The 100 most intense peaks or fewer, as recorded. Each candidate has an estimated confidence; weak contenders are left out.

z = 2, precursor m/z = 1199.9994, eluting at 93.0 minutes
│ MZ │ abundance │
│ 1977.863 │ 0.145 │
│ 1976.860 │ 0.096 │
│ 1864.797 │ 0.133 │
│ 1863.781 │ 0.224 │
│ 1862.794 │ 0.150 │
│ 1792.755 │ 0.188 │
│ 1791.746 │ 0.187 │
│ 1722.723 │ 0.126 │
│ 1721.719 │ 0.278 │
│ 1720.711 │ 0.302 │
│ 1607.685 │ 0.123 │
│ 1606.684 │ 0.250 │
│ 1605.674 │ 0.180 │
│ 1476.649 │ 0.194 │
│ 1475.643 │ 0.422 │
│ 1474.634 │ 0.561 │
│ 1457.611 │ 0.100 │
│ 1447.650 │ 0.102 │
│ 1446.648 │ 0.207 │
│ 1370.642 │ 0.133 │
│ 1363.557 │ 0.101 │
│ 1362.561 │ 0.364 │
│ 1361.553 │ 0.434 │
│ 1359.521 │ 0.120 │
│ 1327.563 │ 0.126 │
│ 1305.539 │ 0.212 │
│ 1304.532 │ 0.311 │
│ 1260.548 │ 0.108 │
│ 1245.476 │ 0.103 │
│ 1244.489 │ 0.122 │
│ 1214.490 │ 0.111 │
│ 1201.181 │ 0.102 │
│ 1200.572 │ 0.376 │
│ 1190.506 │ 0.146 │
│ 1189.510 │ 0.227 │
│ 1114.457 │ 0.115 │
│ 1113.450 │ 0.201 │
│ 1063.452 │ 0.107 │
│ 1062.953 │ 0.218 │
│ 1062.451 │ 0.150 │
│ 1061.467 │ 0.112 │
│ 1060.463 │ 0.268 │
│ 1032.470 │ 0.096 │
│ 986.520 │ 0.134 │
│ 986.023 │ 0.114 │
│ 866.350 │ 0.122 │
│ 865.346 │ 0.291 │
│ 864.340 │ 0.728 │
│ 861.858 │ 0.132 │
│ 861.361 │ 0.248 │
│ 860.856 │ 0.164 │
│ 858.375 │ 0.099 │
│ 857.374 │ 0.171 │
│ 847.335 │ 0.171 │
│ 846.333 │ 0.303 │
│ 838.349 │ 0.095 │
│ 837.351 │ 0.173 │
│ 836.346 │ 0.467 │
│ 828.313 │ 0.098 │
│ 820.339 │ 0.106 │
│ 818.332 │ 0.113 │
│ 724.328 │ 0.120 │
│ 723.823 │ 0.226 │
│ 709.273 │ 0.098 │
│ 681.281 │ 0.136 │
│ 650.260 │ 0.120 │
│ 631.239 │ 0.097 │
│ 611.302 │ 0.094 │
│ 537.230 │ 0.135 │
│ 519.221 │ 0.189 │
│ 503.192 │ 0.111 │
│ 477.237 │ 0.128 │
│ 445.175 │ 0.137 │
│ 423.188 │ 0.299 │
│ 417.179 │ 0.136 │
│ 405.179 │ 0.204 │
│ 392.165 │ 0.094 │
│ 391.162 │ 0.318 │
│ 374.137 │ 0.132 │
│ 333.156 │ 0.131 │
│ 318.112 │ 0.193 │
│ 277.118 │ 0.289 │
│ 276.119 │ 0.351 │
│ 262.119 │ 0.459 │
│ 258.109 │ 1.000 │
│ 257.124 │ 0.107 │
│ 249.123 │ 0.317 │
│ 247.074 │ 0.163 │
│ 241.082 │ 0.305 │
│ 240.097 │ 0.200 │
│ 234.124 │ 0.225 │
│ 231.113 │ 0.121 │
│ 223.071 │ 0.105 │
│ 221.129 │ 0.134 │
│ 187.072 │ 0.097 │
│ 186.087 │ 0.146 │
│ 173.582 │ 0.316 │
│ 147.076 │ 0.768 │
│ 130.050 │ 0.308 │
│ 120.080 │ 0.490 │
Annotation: 147.076: y1 +Q | 276.119: y2 +E | 423.188: y3 +F | 537.230: y4 +N | 249.123: b2 +FT | 477.237: b4 +LD | 864.340: b7 +C(mmts)TH | 1060.463: b9 +PV | 1189.510: b10 +E | 1304.532: b11 +D | 1361.553: b12 +G | 681.281: b12++ | 1474.634: b13 +I | 1605.674: b14 +M | 1720.711: b15 +D | 860.856: b15++ | 1791.746: b16 +A | 1862.794: b17 +A | 1062.451: b19++ +NF | 130.050: y1-NH3 | 258.109: y2-H2O | 405.179: y3-H2O | 519.221: y4-H2O | 231.113: b2-H2O | 709.273: b6-H2O | 846.333: b7-H2O | 221.129: a2 | 836.346: a7 | 1032.470: a9 | 1446.648: a13 | 186.087: internal AN | 187.072: internal DA | 234.124: internal NF-CO | 247.074: internal MD | 257.124: internal AAN | 262.119: internal NF | 277.118: internal FE | 318.112: internal MDA | 333.156: internal ANF | 391.162: internal NFE | 417.179: internal DGIM | 611.302: internal PVEDGI | 120.080: immonium F | 392.165: internal NFE M+1 | 837.351: a7 M+1 | 838.349: a7 M+2 | 847.335: b7-H2O M+1 | 861.361: b15++ M+1 | 861.858: b15++ M+2 | 865.346: b7 M+1 | 866.350: b7 M+2 | 1061.467: b9 M+1 | 1062.953: b19++ M+1 | 1063.452: b19++ M+2 | 1190.506: b10 M+1 | 1305.539: b11 M+1 | 1362.561: b12 M+1 | 1363.557: b12 M+2 | 1447.650: a13 M+1 | 1475.643: b13 M+1 | 1476.649: b13 M+2 | 1606.684: b14 M+1 | 1607.685: b14 M+2 | 1721.719: b15 M+1 | 1722.723: b15 M+2 | 1792.755: b16 M+1
Interpretation: FTLDC(mmts)THPVEDGIMDAANFEQ, probability 0.99
Modifications: methylthio (MMTS) blocking on C5; Molecular formula: C102H151N25O36S3; Backbone bonds with an ion: 15 of 20; From protein: Large ribosomal subunit protein eL22 (Rpl22, P67984); Residues: 21-41; Species: Mus musculus; Neutral mass: 2397.984 Da; Cleavage: one end was not made by the enzyme; Stretches of unproven order: F1-T2, L3-D4, C5-H7, P8-V9

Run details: The sample comes from Mus musculus. The sample: material: lacrimal gland; strain: BALB/c; health: healthy control; time: 38 weeks of age; extract: urea lysate, S-Trap tryptic digest. Proteins were proteolysed with trypsin. Acquisition: HCD on Orbitrap Fusion ETD.